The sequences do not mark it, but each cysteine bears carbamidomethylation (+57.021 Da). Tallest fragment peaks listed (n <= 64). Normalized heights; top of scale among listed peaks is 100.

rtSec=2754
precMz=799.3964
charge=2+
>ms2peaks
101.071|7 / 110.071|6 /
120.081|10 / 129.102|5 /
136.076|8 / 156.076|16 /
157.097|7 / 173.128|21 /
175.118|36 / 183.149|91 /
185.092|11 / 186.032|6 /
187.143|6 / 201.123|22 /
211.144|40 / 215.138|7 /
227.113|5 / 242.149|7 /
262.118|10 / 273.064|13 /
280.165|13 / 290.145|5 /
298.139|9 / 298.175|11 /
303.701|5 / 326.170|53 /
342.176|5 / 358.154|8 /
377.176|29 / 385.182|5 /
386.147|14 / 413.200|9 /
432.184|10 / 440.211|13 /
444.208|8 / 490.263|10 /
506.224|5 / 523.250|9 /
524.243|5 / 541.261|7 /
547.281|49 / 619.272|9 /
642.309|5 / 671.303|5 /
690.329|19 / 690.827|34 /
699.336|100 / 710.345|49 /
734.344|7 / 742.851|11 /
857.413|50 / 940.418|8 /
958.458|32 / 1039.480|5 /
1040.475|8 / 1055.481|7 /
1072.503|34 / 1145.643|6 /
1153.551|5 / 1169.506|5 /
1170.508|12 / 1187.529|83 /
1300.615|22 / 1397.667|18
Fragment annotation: 175.118 -> y1 +R; 290.145 -> y2 +D; 377.176 -> y3 +S; 490.263 -> y4 +L; 547.281 -> y5 +G; 710.345 -> y6 +Y; 857.413 -> y7 +F; 958.458 -> y8 +T; 1072.503 -> y9 +N; 1187.529 -> y10 +D; 1300.615 -> y11 +L; 1397.667 -> y12 +P; 699.336 -> y12²⁺; 742.851 -> y13²⁺ +S; 201.123 -> b2 +IS; 298.175 -> b3 +P; 1055.481 -> y9-NH3; 1170.508 -> y10-NH3; 690.329 -> y12-H2O²⁺; 690.827 -> y12-NH3²⁺; 734.344 -> y13-NH3²⁺; 280.165 -> b3-H2O; 173.128 -> a2; 157.097 -> internal SP-CO; 183.149 -> internal PL-CO; 185.092 -> internal SP; 211.144 -> internal PL; 326.170 -> internal PLD; 413.200 -> internal SPLD; 440.211 -> internal PLDN; 444.208 -> internal LDNT; 541.261 -> internal PLDNT; 120.081 -> F immonium; 136.076 -> Y immonium
Putative IDs:
- ISPLDNTFYGLSDR, 0.99
Modifications: none; Calculated monoisotopic mass: 1596.7784 Da; Mass error: -0.1 ppm; Matched intensity: 81%; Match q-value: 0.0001; Order taken from the database: none

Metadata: Source species: Arabidopsis thaliana. Experimental condition: material: anthers; time: flower stage 12-15; genotype: QQS overexpression (35S:QQS-Flag); extract: anti-FLAG immunoprecipitation. Digestion of the proteins employed trypsin. The fragmentation method was HCD, and the measurements were made on LTQ.